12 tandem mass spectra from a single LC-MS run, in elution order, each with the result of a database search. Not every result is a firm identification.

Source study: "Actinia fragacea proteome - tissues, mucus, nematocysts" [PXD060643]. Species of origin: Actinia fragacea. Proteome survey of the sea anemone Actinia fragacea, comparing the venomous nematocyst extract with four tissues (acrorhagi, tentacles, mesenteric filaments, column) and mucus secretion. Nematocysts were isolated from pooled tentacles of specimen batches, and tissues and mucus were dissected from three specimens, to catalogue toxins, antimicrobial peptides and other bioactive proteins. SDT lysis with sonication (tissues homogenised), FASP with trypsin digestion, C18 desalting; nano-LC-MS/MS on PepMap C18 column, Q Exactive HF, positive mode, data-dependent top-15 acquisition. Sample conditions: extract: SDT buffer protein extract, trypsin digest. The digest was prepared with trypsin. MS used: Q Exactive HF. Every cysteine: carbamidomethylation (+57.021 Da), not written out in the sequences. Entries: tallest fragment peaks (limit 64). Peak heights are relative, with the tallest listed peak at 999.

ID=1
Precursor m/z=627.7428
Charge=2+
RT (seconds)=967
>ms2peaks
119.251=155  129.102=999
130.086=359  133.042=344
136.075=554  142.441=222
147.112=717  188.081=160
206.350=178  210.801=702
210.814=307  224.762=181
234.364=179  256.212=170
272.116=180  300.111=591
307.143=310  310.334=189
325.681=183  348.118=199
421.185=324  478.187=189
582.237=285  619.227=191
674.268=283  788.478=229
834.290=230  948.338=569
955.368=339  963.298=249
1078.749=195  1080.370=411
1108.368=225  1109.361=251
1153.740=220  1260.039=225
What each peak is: nothing assigned
Assignment: no reliable match
Precursor neutral mass: 1253.471 Da

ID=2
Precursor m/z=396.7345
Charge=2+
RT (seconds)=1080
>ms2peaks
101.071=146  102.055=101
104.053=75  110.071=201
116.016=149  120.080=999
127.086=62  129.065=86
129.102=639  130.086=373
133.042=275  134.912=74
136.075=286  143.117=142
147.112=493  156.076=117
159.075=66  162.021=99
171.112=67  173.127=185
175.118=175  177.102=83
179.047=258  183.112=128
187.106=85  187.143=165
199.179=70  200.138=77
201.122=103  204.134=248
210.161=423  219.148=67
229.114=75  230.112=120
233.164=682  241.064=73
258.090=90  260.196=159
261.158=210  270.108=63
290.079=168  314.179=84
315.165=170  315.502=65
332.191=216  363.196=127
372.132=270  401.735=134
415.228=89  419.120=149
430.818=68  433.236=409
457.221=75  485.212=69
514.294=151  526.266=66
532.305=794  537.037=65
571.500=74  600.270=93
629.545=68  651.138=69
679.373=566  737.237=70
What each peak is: {"y1 +K": 147.112, "y2 +G": 204.134, "y3 +Q": 332.191, "y4 +T": 433.236, "y5 +V": 532.305, "y6 +F": 679.373, "b2 +IF": 261.158, "y1-H2O": 129.102, "y1-NH3": 130.086, "y2-NH3": 187.106, "y3-H2O": 314.179, "y3-NH3": 315.165, "y4-H2O": 415.228, "y5-H2O": 514.294, "a2": 233.164, "VT-CO internal": 173.127, "VT-H2O internal": 183.112, "VT internal": 201.122, "TQ internal": 230.112, "imm Q": 101.071, "imm F": 120.080}
Assignment: IFVTQGK [95%]
Precursor error: +0.4 ppm; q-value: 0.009; Precursor neutral mass: 791.454 Da; Residues the ladder does not order: none

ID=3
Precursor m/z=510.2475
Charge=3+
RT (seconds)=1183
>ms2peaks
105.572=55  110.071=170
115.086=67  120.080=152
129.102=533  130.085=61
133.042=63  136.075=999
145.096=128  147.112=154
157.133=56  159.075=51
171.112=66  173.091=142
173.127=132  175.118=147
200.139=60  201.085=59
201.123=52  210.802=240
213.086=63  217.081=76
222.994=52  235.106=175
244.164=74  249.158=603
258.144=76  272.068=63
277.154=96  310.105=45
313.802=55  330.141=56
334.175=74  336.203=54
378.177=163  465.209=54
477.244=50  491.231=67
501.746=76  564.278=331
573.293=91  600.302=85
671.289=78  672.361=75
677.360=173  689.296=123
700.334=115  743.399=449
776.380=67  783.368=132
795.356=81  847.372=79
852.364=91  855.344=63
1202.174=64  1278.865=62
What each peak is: {"y1 +K": 147.112, "y3 +CA": 378.177, "y4 +V": 477.244, "y5 +S": 564.278, "y6 +I": 677.360, "b6": 689.296, "b7 +Y": 852.364, "y1-H2O": 129.102, "y1-NH3": 130.085, "y2-H2O": 200.139, "y2-NH3": 201.123, "b6-H2O": 671.289, "imm C(cam)": 133.042, "imm Y": 136.075}
Assignment: KGQCQSYISVCAK [98%]
Precursor error: +2.1 ppm; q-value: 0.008; Precursor neutral mass: 1527.721 Da; Residues the ladder does not order: K1-S6, C11-A12

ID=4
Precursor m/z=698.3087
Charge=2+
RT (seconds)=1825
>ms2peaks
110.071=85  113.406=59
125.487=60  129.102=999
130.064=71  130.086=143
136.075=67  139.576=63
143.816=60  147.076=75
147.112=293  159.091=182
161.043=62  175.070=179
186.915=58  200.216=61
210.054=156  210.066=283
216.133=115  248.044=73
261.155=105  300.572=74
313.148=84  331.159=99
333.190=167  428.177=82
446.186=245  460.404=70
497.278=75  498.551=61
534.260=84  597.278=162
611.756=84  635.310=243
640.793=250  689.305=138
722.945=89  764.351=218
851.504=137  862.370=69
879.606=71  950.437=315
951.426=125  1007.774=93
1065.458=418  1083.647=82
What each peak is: nothing assigned
Assignment: none found
Precursor neutral mass: 1394.603 Da

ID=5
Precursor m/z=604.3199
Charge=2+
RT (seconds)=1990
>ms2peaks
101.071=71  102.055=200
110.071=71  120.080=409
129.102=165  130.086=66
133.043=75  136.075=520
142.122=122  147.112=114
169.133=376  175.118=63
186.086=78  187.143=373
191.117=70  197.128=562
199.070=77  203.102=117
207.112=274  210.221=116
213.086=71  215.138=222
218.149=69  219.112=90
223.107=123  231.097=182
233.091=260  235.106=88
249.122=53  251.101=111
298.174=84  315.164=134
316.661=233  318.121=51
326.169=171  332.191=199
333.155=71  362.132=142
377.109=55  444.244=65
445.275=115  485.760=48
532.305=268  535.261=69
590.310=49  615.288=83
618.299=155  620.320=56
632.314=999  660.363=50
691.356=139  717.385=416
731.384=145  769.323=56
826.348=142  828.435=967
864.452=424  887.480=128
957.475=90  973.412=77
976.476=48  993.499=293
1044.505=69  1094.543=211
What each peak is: nothing assigned
Assignment: none found
Precursor neutral mass: 1206.625 Da

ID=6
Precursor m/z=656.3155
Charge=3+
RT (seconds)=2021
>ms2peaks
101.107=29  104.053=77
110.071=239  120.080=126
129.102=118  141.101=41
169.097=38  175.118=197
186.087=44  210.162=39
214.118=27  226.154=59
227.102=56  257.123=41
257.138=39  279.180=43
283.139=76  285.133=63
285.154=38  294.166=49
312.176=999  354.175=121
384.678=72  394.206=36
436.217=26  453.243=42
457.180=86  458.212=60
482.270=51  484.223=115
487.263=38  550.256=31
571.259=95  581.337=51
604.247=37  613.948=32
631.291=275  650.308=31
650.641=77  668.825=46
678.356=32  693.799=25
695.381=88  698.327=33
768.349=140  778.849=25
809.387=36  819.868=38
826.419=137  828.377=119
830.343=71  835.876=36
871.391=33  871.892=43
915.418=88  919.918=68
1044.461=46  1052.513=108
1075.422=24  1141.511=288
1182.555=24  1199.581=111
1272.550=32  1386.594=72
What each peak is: nothing assigned
Assignment: no peptide assigned
Precursor neutral mass: 1965.925 Da

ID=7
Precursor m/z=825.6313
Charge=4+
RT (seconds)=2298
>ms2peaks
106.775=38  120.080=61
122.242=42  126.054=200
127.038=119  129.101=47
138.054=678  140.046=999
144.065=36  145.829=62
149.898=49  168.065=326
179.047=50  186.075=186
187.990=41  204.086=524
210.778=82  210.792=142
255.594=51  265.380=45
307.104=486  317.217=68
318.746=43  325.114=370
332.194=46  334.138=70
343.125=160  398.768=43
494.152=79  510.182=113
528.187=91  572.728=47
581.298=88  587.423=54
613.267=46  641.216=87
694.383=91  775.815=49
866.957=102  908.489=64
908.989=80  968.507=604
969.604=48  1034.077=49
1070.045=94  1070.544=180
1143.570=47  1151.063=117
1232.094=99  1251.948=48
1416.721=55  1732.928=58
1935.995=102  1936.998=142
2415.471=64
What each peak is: nothing assigned
Assignment: not identified
Precursor neutral mass: 3298.496 Da

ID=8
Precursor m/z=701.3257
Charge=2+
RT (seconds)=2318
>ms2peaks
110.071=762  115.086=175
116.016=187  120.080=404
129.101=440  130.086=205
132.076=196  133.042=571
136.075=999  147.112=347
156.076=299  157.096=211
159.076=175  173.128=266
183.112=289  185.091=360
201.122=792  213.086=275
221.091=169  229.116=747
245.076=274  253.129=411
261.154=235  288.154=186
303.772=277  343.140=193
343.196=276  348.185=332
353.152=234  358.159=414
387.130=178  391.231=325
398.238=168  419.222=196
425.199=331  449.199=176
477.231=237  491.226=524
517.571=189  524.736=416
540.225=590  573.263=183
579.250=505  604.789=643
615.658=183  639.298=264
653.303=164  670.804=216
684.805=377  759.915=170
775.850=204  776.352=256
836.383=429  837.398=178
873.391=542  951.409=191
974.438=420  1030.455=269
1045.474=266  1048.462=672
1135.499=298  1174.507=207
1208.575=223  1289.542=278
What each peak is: {"y1 +K": 147.112, "y3 +YD": 425.199, "y4 +D": 540.225, "y5 +I": 653.303, "y7 +GY": 873.391, "y8 +T": 974.438, "y9 +A": 1045.474, "y10 +E": 1174.507, "y1-H2O": 129.101, "y1-NH3": 130.086, "y10-NH3²⁺": 579.250, "GYID internal": 449.199, "imm Y": 136.075}
Assignment: LNEATGYIDYDK [90%]
Precursor error: -6.5 ppm; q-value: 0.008; Precursor neutral mass: 1400.637 Da; Residues the ladder does not order: L1-N2, G6-Y7, Y10-D11

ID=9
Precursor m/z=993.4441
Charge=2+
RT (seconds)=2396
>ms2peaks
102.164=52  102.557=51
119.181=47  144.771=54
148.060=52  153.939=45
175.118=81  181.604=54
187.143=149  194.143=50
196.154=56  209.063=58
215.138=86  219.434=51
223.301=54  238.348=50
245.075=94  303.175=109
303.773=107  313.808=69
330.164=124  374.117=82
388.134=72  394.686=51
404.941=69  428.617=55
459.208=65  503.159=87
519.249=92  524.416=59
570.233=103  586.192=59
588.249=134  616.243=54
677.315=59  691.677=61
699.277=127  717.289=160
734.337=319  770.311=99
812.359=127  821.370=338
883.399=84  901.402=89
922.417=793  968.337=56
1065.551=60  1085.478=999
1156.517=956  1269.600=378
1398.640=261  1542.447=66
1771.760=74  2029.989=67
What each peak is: nothing assigned
Assignment: unknown
Precursor neutral mass: 1984.874 Da

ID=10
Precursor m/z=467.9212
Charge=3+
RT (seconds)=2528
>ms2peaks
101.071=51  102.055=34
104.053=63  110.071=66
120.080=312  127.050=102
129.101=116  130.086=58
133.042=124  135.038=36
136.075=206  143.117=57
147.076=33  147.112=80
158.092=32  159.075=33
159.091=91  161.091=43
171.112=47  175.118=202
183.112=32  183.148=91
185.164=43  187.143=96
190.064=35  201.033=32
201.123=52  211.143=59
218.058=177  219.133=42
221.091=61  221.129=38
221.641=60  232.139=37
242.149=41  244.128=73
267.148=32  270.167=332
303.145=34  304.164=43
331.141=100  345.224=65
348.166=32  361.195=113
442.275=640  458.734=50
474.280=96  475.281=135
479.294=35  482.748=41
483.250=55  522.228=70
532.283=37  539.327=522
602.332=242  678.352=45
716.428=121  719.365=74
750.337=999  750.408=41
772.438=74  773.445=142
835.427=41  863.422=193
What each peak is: nothing assigned
Assignment: none found
Precursor neutral mass: 1400.742 Da

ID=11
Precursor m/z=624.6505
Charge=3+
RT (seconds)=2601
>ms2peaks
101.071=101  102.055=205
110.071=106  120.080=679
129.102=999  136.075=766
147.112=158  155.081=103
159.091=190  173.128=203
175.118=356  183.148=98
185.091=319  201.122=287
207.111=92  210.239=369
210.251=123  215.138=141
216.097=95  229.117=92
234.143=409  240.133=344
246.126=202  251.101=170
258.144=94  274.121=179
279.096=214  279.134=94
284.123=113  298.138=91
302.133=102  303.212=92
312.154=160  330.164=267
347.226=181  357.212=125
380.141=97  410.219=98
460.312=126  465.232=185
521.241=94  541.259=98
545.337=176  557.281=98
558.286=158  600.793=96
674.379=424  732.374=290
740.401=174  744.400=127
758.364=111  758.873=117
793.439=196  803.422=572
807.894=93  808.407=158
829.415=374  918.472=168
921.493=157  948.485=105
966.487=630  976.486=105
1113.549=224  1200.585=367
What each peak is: nothing assigned
Assignment: unknown
Precursor neutral mass: 1870.930 Da

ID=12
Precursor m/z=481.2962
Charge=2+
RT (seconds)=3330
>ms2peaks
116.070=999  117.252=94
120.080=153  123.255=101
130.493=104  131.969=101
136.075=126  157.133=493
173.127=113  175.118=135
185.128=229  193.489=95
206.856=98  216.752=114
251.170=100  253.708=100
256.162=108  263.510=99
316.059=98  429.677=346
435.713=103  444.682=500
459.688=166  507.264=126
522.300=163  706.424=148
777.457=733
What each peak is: {"y1 +R": 175.118, "y4 +SLF": 522.300, "y6 +AI": 706.424, "y7 +A": 777.457, "b2 +AI": 185.128, "b3 +A": 256.162, "a2": 157.133, "imm F": 120.080}
Assignment: AIAAISLFR [75%] / anything else [25%]
Precursor neutral mass: 960.578 Da